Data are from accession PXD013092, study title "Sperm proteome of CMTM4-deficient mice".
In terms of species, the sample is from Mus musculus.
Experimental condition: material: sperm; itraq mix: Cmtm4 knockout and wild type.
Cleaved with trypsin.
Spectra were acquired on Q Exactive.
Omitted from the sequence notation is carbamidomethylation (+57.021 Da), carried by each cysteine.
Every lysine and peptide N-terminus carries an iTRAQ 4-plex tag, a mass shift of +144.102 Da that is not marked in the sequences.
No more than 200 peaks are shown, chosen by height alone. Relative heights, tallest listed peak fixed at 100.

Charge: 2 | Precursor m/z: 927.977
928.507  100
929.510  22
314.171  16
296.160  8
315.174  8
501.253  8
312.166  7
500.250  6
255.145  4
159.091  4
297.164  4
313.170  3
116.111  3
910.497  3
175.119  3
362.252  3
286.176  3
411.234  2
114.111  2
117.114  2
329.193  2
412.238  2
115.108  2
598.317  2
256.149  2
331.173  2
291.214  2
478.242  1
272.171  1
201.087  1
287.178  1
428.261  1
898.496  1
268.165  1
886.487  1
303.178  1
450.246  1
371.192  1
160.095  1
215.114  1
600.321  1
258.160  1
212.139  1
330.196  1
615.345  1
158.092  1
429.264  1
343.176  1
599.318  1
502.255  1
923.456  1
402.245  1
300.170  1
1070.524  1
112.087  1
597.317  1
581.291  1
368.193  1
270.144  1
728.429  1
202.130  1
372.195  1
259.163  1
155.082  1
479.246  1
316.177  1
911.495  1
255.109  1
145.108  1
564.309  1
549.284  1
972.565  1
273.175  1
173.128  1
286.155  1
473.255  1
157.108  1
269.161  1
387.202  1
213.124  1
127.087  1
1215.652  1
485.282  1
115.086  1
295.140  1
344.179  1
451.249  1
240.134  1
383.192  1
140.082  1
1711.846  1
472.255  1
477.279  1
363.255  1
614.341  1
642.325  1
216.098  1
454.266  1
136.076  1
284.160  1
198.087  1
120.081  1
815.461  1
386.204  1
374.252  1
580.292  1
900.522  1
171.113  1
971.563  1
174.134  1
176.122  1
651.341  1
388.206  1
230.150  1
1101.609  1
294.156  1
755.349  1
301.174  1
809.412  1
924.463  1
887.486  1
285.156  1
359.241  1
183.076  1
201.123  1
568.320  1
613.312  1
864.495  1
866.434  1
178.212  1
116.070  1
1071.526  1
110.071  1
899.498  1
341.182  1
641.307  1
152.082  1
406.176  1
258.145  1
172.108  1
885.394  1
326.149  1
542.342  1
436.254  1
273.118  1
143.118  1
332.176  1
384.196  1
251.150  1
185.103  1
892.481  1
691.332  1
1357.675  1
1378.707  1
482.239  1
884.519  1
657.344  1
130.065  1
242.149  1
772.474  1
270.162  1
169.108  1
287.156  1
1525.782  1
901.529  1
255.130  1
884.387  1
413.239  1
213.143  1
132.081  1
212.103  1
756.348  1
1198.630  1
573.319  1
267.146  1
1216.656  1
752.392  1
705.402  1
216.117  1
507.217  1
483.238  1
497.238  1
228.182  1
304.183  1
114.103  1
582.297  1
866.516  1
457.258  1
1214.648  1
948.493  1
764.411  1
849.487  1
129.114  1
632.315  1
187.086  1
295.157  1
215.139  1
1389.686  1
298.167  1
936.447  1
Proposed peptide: GEFYNEASNLQVAIR
Confidence in the match: 0.90
PTMs: only the fixed ones; Formula: C79[13C]3H127N22[15N]O26; Protein match: NADH dehydrogenase [ubiquinone] flavoprotein 1, mitochondrial (Ndufv1, Q91YT0); Residues: 160-174; Precursor neutral mass: 1853.939 Da
Peak annotations: 175.119: y1+, 359.241: y3+, 900.522: y8+, 971.563: y9+, 1214.648: y11+, 202.130: b1+, 331.173: b2+, 478.242: b3+, 641.307: b4+, 755.349: b5+, 884.387: b6+, 157.108: y1-H2O+, 158.092: y1-NH3+, 477.279: y9-H2O++, 174.134: a1+, 303.178: a2+, 450.246: a3+, 613.312: a4+, 112.087: imm. R-NH3, 120.081: imm. F, 129.114: imm. R, 136.076: imm. Y, 145.108: whole tag, 114.103: tag reporter, 114.111: tag reporter, 115.108: tag reporter, 116.111: tag reporter, 117.114: tag reporter, 176.122: y1+ isotope, 304.183: a2+ isotope, 332.176: b2+ isotope, 451.249: a3+ isotope, 479.246: b3+ isotope, 756.348: b5+ isotope, 901.529: y8+ isotope